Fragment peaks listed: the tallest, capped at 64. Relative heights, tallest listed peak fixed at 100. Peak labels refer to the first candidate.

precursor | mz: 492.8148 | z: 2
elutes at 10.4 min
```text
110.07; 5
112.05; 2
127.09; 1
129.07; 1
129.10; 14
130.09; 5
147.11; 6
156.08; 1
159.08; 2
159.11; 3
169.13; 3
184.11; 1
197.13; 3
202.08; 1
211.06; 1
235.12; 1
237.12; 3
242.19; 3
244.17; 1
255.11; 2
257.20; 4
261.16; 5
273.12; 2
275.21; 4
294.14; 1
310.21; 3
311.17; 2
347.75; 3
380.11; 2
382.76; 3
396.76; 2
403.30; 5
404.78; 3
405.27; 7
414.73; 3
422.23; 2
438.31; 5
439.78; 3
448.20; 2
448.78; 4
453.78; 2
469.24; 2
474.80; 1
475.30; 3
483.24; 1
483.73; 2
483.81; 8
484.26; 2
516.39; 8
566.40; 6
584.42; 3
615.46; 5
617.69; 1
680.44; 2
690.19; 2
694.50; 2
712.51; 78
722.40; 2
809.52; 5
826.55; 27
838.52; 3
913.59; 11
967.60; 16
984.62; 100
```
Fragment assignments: 147.11 [y1], 584.42 [y5], 712.51 [y6], 826.55 [y7], 913.59 [y8], 159.08 [b2], 273.12 [b3], 838.52 [b8], 129.10 [y1-H2O], 130.09 [y1-NH3], 242.19 [y2-H2O], 809.52 [y7-NH3], 405.27 [y7-NH3 2+], 448.78 [y8-NH3 2+], 255.11 [b3-H2O], 483.81 [parent-H2O 2+], 984.62 [parent], 438.31 [int. PVKI]
Assignment: ASNKPVKIK
Est. probability: 98%
Share of listed intensity explained: 68%
Species: Homo sapiens

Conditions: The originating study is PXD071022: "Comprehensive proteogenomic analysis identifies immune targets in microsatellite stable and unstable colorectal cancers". Organism: Homo sapiens. Conditions of this sample: material: primary tumor tissue (colon); clinical group: colorectal adenocarcinoma; extract: HLA class I peptides (W6/32 immunoprecipitation). The peptides went into the measurement without being digested by a protease. Instrument | Orbitrap Ascend.